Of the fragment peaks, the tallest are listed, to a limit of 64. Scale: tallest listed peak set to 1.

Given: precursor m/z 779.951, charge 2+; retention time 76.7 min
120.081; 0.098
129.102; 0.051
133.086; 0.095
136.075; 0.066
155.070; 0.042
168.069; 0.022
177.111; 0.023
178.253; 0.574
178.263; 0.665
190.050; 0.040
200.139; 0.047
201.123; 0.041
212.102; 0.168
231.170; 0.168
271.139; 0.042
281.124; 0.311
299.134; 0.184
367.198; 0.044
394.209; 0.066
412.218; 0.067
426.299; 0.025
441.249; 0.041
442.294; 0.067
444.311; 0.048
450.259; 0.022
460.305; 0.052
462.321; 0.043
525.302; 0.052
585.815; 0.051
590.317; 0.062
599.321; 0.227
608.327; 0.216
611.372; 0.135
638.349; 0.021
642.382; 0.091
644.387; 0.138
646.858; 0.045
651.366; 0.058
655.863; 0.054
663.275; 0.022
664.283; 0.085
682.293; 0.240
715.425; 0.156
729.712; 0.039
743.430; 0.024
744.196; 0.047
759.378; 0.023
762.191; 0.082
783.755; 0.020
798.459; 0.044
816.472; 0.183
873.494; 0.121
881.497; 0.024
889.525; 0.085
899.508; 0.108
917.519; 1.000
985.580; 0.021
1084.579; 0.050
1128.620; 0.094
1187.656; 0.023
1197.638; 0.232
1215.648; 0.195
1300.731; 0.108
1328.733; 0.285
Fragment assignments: y2 +LV (231.170); y6 (642.382); y7 +T (743.430); b5 (644.387); b6 +A (715.425); b7 +T (816.472); b8 +T (917.519); b10 +PN (1128.620); b11 +S (1215.648); b11 2+ (608.327); b12 +L (1328.733); b7-H2O (798.459); b8-H2O (899.508); b8-H2O 2+ (450.259); b11-H2O (1197.638); b11-H2O 2+ (599.321); b12-H2O 2+ (655.863); a2 (200.139); a8 (889.525); a11 (1187.656); a12 (1300.731); int SL (201.123); int PN (212.102); int PNS-H2O (281.124); int PNS (299.134); int PNSL (412.218); int PNSLL (525.302); F immonium (120.081)
Peptide: NLRFLATTPNSLLV, 99%
Calculated mass: 1557.8879 Da
Share of listed intensity explained: 58%
Bond coverage: 7 of 13
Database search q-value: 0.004
From protein: Fibronectin (FN1, P02751)
Position in protein: 1999-2012
Observed mass: 1557.887 Da

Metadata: The biological source of the sample is Homo sapiens. Conditions of this sample: material: brain tumor tissue; clinical group: medulloblastoma; extract: HLA class II immunoprecipitation (Tü39 and L243). The experiment did not involve protease digestion of the sample. Tandem mass spectra were obtained on Orbitrap Fusion Lumos by means of HCD fragmentation.